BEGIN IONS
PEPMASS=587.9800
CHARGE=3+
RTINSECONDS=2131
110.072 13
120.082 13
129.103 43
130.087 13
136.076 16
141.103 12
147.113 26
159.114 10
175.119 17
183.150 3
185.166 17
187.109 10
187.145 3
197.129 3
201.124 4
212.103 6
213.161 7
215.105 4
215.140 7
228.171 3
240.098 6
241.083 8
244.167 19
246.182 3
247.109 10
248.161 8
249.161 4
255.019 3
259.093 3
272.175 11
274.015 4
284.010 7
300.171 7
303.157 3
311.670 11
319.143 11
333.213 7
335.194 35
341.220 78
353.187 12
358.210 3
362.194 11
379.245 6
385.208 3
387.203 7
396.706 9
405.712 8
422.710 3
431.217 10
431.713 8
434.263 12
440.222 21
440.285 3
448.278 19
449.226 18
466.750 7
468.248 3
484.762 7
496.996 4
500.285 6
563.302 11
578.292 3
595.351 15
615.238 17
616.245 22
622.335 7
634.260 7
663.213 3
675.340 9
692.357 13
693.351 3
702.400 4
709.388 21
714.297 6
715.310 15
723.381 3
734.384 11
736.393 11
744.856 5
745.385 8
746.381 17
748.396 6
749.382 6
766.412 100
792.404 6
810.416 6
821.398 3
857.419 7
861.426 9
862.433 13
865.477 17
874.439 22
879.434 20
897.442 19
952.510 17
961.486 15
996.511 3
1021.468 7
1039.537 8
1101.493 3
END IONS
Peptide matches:
1. KLHQDTSSVGNFISTK (high, 99%)
Calculated mass: 1760.9057 Da | Bond coverage: 12 of 15 | Source protein: Protein-glutamine gamma-glutamyltransferase 5 (TGM5, O43548) | Residues: 415-430 | Measured neutral mass: 1760.918 Da | Stretches of unproven order: K1-H3, Q4-D5
Labelled peaks:
m/z 110.072: imm. H
m/z 120.082: imm. F
m/z 129.103: y1-H2O
m/z 130.087: y1-NH3
m/z 147.113: y1
m/z 159.114: internal SV-CO
m/z 187.109: internal SV
m/z 201.124: internal IS
m/z 248.161: y2
m/z 303.157: b5-NH3²⁺
m/z 311.670: b5²⁺
m/z 319.143: internal GNF
m/z 335.194: y3
m/z 353.187: b6-H2O²⁺
m/z 362.194: b6²⁺
m/z 379.245: b3
m/z 396.706: b7-H2O²⁺
m/z 405.712: b7²⁺
m/z 440.222: b8-H2O²⁺
m/z 448.278: y4
m/z 449.226: b8²⁺
m/z 468.248: y9-NH3²⁺
m/z 595.351: y5
m/z 622.335: b5
m/z 692.357: y6-NH3
m/z 709.388: y6
m/z 723.381: b6
m/z 748.396: y7-H2O
m/z 749.382: y7-NH3
m/z 766.412: y7
m/z 792.404: b7-H2O
m/z 810.416: b7
m/z 865.477: y8
m/z 879.434: b8-H2O
m/z 897.442: b8
m/z 952.510: y9
m/z 996.511: b9
m/z 1039.537: y10

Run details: In terms of species, the sample is from Homo sapiens. Which fragmentation method? HCD.